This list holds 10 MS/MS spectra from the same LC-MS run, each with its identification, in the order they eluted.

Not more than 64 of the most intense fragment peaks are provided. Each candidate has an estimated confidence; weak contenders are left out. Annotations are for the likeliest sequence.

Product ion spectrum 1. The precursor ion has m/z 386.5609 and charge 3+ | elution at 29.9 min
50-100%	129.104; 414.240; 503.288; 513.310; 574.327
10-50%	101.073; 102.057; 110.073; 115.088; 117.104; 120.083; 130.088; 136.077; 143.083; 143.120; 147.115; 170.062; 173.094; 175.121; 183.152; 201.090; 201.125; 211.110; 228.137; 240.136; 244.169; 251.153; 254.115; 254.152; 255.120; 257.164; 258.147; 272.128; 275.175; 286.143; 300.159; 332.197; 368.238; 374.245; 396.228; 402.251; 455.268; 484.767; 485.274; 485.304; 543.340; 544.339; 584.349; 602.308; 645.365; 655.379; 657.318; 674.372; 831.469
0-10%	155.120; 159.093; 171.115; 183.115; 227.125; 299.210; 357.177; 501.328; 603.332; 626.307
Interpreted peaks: 513.310 b5, 574.327 y5, 414.240 b4, 129.104 y1-H2O, 503.288 y4, 374.245 y3, 258.147 y2-NH3, 228.137 int VQ, 275.175 y2, 584.349 b6, 201.090 int AE, 147.115 y1, 645.365 y6, 257.164 y2-H2O, 143.120 int VA-CO, 102.057 imm(E), 485.274 y4-H2O, 115.088 int AA-CO, 101.073 imm(Q), 173.094 int AE-CO, 396.228 b4-H2O, 143.083 int AA, 130.088 y1-NH3, 254.115 int AAE-H2O, 272.128 int AAE, 286.143 int VAD, 300.159 int AEV, 299.210 b3, 171.115 int VA
Potential peptides: {"KVADVAAEVQK": 0.99}
Monoisotopic mass: 1156.6452 Da
Bond coverage: 8 of 10

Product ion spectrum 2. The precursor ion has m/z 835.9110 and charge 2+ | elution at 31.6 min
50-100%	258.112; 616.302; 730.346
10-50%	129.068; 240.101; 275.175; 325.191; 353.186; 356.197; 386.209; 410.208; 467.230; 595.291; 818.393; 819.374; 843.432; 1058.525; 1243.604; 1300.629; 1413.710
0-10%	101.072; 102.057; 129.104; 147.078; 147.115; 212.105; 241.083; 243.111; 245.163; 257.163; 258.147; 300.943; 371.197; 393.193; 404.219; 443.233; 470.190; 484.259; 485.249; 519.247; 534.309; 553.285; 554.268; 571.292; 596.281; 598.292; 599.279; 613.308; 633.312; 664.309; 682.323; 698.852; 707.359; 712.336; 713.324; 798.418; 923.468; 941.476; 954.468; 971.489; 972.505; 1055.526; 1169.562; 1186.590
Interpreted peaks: 616.302 y5, 730.346 y6, 258.112 b2, 1058.525 y9, 240.101 b2-H2O, 1300.629 y12, 353.186 b3-H2O, 843.432 y7, 1413.710 y13, 1243.604 y11, 410.208 b4-H2O, 356.197 int QIN, 275.175 y2, 467.230 b5-H2O, 325.191 int INP, 595.291 b6-H2O, 386.209 y3-H2O, 971.489 y8, 147.115 y1, 707.359 y13²⁺, 404.219 y3, 682.323 b7-H2O, 371.197 b3, 923.468 b9-H2O, 258.147 y2-NH3, 519.247 y4, 241.083 b2-NH3, 713.324 y6-NH3, 954.468 y8-NH3, 1186.590 y10, 470.190 int PDEQ, 598.292 y5-H2O, 941.476 b9, 257.163 y2-H2O, 243.111 int GGQ, 443.233 int SQIN, 212.105 int NP, 129.104 y1-H2O, 1055.526 b10, 1169.562 y10-NH3, 102.057 a1, 599.279 y5-NH3, 101.072 imm(Q), 698.852 y13-NH3²⁺, 712.336 y6-H2O
Potential peptides: {"EQLGGQSQINPDEQK": 0.99}
Monoisotopic mass: 1669.7907 Da
Bond coverage: 13 of 14

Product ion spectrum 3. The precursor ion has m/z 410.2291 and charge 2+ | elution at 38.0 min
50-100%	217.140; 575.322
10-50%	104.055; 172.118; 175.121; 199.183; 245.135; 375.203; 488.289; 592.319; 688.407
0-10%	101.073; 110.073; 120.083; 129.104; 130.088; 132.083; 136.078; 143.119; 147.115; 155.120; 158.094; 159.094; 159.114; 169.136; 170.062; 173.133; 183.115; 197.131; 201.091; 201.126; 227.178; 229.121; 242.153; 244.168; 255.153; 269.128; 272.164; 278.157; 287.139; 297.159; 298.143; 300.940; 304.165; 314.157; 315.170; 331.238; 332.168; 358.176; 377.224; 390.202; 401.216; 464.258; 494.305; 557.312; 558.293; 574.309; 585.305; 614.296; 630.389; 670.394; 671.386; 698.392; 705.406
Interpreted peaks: 575.322 y5, 217.140 a2, 104.055 imm(M), 688.407 y6, 375.203 y3, 175.121 y1, 245.135 b2, 488.289 y4, 358.176 y3-NH3, 173.133 int LS-CO, 201.126 int LS, 670.394 y6-H2O, 314.157 b3-H2O, 332.168 b3, 287.139 y2-NH3, 557.312 y5-H2O, 304.165 y2, 201.091 int AE, 558.293 y5-NH3, 158.094 y1-NH3, 671.386 y6-NH3, 183.115 int LS-H2O, 272.164 int SIA
Potential peptides: {"MLSIAER": 0.99}
Monoisotopic mass: 818.4320 Da
Bond coverage: 6 of 6

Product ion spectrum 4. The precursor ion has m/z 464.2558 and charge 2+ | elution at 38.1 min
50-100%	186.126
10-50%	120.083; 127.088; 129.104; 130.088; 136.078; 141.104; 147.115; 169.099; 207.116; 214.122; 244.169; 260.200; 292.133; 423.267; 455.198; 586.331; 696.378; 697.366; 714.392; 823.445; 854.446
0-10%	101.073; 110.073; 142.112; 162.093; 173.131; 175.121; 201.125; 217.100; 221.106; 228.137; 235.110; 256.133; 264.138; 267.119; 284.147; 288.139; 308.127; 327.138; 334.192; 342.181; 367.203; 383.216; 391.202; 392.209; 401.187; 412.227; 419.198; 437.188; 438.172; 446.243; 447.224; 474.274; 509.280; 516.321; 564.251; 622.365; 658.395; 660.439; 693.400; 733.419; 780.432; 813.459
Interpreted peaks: 186.126 a2, 714.392 y5, 697.366 y5-NH3, 147.115 y1, 129.104 y1-H2O, 136.078 imm(Y), 586.331 y4, 260.200 y2, 455.198 int QYY, 423.267 y3, 214.122 b2, 130.088 y1-NH3, 101.073 imm(Q), 813.459 y6, 342.181 b3, 391.202 int VQY
Potential peptides: {"NVQYYLK": 0.99}
Monoisotopic mass: 926.4862 Da
Bond coverage: 6 of 6

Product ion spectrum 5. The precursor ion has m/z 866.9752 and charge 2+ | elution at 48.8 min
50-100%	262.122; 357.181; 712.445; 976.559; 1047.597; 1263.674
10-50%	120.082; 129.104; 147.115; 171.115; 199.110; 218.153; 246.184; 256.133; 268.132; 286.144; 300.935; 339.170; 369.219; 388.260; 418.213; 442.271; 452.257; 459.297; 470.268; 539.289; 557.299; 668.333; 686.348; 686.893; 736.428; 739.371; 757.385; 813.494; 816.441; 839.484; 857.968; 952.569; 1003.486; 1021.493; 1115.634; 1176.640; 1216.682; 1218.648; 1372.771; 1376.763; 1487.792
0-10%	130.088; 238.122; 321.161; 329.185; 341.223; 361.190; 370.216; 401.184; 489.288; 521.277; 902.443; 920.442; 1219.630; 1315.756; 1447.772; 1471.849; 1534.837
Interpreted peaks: 712.445 y8, 1263.674 y13, 976.559 y10, 357.181 b4, 1047.597 y11, 813.494 y9, 470.268 b5, 1176.640 y12, 339.170 b4-H2O, 442.271 y5-NH3, 199.110 b2, 452.257 b5-H2O, 1376.763 y14, 459.297 y5, 857.968 precursor-H2O²⁺, 757.385 b8, 388.260 y4, 369.219 int PSAL, 171.115 a2, 256.133 int PSA, 147.115 y1, 286.144 b3, 218.153 y2, 668.333 b7-H2O, 686.348 b7, 557.299 b6, 739.371 b8-H2O, 1021.493 b10, 539.289 b6-H2O, 129.104 y1-H2O, 816.441 y17²⁺, 1003.486 b10-H2O, 268.132 b3-H2O, 1534.837 y16, 920.442 b9, 238.122 int PSA-H2O, 341.223 int VAGL, 902.443 b9-H2O, 329.185 a4, 130.088 y1-NH3
Potential peptides: {"TPSALSEAYTPGVAGLAK": 0.99}
Monoisotopic mass: 1731.9043 Da
Bond coverage: 14 of 17
Apparently also in the isolation window: FNVGVTYLPRPQDVK (2+, m/z 866.98): 246.184 y2, 262.122 b2, 361.190 b3, 418.213 b4, 839.484 y7, 952.569 y8, 1115.634 y9, 1216.682 y10, 1315.756 y11, 1372.771 y12, 1471.849 y13, 1487.792 b13

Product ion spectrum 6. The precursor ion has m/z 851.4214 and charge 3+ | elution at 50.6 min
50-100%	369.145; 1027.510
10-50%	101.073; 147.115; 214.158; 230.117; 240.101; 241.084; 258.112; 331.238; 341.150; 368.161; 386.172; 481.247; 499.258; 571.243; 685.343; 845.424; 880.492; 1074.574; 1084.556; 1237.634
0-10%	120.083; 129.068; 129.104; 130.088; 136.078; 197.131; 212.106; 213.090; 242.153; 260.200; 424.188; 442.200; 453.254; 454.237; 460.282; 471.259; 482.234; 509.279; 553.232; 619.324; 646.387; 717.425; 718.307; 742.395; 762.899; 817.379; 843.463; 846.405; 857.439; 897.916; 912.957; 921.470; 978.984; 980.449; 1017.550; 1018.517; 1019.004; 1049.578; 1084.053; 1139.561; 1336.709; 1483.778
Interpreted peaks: 1027.510 y18²⁺, 369.145 b3-NH3, 386.172 b3, 1237.634 y11, 258.112 b2, 845.424 precursor-H2O³⁺, 101.073 a1, 481.247 b4-H2O, 368.161 b3-H2O, 1074.574 y10, 341.150 int PDQ, 241.084 b2-NH3, 147.115 y1, 230.117 a2, 214.158 int QI-CO, 240.101 b2-H2O, 499.258 b4, 880.492 y8, 1084.556 y19²⁺ iso1, 331.238 y3, 571.243 int PDQTE, 129.104 y1-H2O, 454.237 int QIPD, 213.090 int PD, 1336.709 y12, 460.282 y4, 260.200 y2, 120.083 imm(F), 717.425 y7, 1017.550 y9, 242.153 int QI, 1019.004 y18-NH3²⁺, 482.234 b4-NH3, 921.470 y16²⁺, 1483.778 y13, 1084.053 y19²⁺, 978.984 y17²⁺, 646.387 y6, 442.200 int PDQT, 619.324 y11²⁺, 130.088 y1-NH3, 857.439 y15²⁺, 1139.561 y20-NH3²⁺, 912.957 y16-NH3²⁺, 742.395 y13²⁺, 509.279 y9²⁺, 136.078 imm(Y), 471.259 a4
Potential peptides: {"QEQIPDQTEFVYGHYASVEALK": 0.90}
Monoisotopic mass: 2551.2231 Da
Bond coverage: 18 of 21

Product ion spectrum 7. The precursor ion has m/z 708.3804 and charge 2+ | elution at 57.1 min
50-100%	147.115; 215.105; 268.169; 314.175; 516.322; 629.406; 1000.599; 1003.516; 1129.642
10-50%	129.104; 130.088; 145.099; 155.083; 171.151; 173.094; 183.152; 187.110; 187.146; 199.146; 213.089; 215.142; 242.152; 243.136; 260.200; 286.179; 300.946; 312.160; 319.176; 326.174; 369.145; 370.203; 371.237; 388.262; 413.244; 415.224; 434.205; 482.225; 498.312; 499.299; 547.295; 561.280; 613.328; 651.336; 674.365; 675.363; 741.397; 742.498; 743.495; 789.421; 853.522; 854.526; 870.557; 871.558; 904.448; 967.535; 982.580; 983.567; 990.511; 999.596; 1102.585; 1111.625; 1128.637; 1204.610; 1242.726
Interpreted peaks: 314.175 b3, 1003.516 y9, 215.105 b2, 904.448 y8, 1102.585 y10, 187.110 a2, 413.244 b4, 319.176 y3, 547.295 y5, 789.421 y7, 286.179 a3, 434.205 y4
Potential peptides: {"DVVVVDEIIDSGR": 0.99}
Monoisotopic mass: 1414.7304 Da
Bond coverage: 8 of 12
Apparently also in the isolation window: ATIEEQLLQQIK (2+, m/z 707.41): 147.115 y1, 173.094 b2, 260.200 y2, 388.262 y3, 415.224 b4, 516.322 y4, 629.406 y5, 999.596 y8, 1128.637 y9

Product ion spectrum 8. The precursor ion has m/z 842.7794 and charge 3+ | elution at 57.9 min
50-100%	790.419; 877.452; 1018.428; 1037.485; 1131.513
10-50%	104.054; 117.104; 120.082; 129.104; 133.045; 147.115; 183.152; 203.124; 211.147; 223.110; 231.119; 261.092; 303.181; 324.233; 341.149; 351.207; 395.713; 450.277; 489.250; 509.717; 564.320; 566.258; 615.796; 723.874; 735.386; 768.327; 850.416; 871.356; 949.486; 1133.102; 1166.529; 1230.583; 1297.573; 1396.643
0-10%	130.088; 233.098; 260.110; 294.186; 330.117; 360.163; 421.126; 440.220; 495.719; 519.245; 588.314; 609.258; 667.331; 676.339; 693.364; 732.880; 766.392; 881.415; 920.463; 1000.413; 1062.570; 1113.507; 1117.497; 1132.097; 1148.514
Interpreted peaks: 120.082 imm(F), 850.416 y7, 303.181 y2, 949.486 y8, 211.147 b2, 723.874 b14-H2O²⁺, 735.386 y6, 183.152 a2, 324.233 b3, 489.250 y4, 588.314 y5, 732.880 b14²⁺, 1062.570 y9
Potential peptides: {"IPIISSVGHETDNTLVDFVADQR": 0.90}
Monoisotopic mass: 2525.2762 Da
Bond coverage: 9 of 22

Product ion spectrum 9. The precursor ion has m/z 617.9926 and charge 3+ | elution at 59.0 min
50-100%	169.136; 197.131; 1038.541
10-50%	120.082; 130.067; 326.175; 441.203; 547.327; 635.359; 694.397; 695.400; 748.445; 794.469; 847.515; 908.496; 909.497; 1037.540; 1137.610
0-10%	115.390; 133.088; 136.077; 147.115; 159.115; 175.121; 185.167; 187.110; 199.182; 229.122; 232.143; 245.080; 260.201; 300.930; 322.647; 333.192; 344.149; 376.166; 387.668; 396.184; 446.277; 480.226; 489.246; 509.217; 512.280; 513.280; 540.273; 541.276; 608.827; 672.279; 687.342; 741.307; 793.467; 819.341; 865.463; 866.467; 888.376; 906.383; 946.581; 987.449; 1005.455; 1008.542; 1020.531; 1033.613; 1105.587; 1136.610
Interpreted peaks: 120.082 imm(F), 748.445 y6, 847.515 y7, 635.359 y5, 136.077 imm(Y), 888.376 b8-H2O, 672.279 b6, 906.383 b8, 509.217 b5, 147.115 y1, 987.449 b9-H2O, 1033.613 y9, 1005.455 b9, 260.201 y2, 946.581 y8
Potential peptides: {"AGHDQYFSVVLNNFIK": 0.90}
Monoisotopic mass: 1850.9315 Da
Bond coverage: 9 of 15

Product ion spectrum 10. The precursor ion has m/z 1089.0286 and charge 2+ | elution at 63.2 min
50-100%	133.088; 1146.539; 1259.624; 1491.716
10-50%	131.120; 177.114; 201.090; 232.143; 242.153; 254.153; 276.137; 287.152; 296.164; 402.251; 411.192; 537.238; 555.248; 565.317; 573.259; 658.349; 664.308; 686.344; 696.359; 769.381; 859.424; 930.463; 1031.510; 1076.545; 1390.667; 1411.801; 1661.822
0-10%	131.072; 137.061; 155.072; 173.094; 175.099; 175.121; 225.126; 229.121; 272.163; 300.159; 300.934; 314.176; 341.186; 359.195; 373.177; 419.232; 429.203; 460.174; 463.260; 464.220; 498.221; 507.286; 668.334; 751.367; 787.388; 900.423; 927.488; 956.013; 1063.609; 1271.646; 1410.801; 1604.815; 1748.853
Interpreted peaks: 1491.716 y13, 1146.539 b11, 1259.624 y11, 1390.667 y12, 573.259 b6, 402.251 y4, 859.424 y7, 201.090 b2, 565.317 y5, 696.359 y6, 232.143 y2, 930.463 y8, 1661.822 y15, 555.248 b6-H2O, 769.381 b8-H2O, 411.192 b4-H2O, 686.344 b7, 658.349 a7, 254.153 int GIT-H2O, 296.164 b3-H2O, 429.203 b4, 1604.815 y14, 373.177 int LDSG, 498.221 b5-H2O, 668.334 b7-H2O, 787.388 b8, 173.094 a2, 272.163 int GIT, 900.423 b9-H2O, 1748.853 y16, 175.121 y1, 300.159 int ALD, 314.176 b3, 229.121 int LD, 359.195 int SGIT
Potential peptides: {"EALDSGITMIDTAYMYGLGR": 0.99}
Monoisotopic mass: 2176.0180 Da
Bond coverage: 16 of 19

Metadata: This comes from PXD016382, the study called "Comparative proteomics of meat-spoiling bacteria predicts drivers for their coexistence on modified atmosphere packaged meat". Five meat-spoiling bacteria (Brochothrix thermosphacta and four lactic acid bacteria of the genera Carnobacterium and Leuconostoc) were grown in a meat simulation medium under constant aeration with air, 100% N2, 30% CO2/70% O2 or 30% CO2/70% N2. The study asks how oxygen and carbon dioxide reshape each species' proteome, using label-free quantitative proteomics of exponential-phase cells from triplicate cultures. Recorded for this sample: material: bacterial cells; medium: meat simulation medium; time: exponential growth phase. The peptides result from digestion with trypsin. Mass spectrometer Q Exactive HF-X, fragmentation HCD.